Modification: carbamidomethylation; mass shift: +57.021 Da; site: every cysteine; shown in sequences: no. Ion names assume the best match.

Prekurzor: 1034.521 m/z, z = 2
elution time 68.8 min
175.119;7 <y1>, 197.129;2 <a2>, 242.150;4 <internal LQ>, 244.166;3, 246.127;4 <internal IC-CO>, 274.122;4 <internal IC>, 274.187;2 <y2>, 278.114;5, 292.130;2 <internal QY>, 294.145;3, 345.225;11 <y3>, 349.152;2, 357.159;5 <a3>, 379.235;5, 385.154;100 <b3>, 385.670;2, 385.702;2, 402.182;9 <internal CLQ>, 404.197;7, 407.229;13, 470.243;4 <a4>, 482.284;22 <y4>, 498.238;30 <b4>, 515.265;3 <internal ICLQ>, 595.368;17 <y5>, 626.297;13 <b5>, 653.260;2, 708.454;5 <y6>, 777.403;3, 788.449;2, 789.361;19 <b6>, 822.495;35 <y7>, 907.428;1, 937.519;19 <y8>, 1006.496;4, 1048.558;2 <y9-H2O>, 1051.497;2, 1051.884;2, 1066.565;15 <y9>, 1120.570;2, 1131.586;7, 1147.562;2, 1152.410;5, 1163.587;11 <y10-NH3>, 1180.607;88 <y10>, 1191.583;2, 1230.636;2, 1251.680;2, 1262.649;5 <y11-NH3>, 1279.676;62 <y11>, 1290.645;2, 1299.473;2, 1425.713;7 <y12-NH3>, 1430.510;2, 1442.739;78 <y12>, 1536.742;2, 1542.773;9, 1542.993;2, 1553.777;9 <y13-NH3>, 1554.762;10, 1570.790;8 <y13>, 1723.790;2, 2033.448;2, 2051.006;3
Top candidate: [-17.0265]-QICLQYVNEDNILHAVR
Estimated confidence: very strong
Molecular formula: C90H142N26O28S; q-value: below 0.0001; Protein: Flagellar biosynthesis protein FlhA (flhA, A0A0B7H2X5); Protein positions: 582-598; Measured neutral mass: 2067.027 Da; Order not shown by the fragments: Q1-C3

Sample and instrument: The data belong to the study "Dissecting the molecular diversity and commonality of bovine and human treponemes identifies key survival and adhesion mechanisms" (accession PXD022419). Sample details: organism: Treponema phagedenis; material: cell pellet. Cleavage enzyme: trypsin. Acquired on Q Exactive.